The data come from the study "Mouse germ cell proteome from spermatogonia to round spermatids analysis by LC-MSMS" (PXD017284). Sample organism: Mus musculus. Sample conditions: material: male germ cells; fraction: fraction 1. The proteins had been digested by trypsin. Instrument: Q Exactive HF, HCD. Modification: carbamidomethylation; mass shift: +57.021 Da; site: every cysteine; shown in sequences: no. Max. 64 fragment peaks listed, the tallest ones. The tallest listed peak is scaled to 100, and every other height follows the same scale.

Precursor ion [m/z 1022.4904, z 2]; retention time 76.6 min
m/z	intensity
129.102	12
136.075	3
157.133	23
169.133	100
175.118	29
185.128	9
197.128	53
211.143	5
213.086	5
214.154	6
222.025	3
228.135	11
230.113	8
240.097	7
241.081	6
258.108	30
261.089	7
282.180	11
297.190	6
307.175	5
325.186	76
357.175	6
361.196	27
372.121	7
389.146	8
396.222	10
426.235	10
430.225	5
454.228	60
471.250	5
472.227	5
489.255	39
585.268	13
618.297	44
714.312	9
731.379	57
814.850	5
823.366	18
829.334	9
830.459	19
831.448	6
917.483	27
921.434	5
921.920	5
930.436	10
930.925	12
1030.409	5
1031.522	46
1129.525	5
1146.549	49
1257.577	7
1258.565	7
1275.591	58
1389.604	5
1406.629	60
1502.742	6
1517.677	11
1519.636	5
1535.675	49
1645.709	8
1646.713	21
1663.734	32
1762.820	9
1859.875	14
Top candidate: AIPVQEMEDNSVLEQWR, 0.99
Modified residues: none
Molecular formula: C88H138N24O30S
Share of listed intensity explained: 86%
Protein match: Protein shortage in chiasmata 1 ortholog (Shoc1, A2ALV5)
Position in protein: 60-76
Protein's organism: Mus musculus
Precursor neutral mass: 2042.966 Da
Matched peaks:
129.102	12	unknown
136.075	3	unknown
157.133	23	a2
169.133	100	internal PV-CO
175.118	29	y1
185.128	9	b2
197.128	53	internal PV
211.143	5	internal IP
213.086	5	unknown
214.154	6	unknown
222.025	3	unknown
228.135	11	internal VQ
230.113	8	internal QE-CO
240.097	7	internal QE-H2O
241.081	6	unknown
258.108	30	internal QE
261.089	7	internal EM
282.180	11	b3
297.190	6	unknown
307.175	5	unknown
325.186	76	internal PVQ
357.175	6	internal VQE
361.196	27	y2
372.121	7	unknown
389.146	8	internal QEM
396.222	10	unknown
426.235	10	unknown
430.225	5	unknown
454.228	60	internal PVQE
471.250	5	unknown
472.227	5	y3-NH3
489.255	39	y3
585.268	13	internal PVQEM
618.297	44	y4
714.312	9	internal PVQEME
731.379	57	y5
814.850	5	unknown
823.366	18	y13-H2O^2
829.334	9	unknown
830.459	19	unknown
831.448	6	unknown
917.483	27	y7
921.434	5	unknown
921.920	5	y15-NH3^2
930.436	10	y15^2
930.925	12	unknown
1030.409	5	unknown
1031.522	46	y8
1129.525	5	y9-NH3
1146.549	49	y9
1257.577	7	y10-H2O
1258.565	7	y10-NH3
1275.591	58	y10
1389.604	5	y11-NH3
1406.629	60	y11
1502.742	6	unknown
1517.677	11	y12-H2O
1519.636	5	unknown
1535.675	49	y12
1645.709	8	y13-H2O
1646.713	21	y13-NH3
1663.734	32	y13
1762.820	9	unknown
1859.875	14	unknown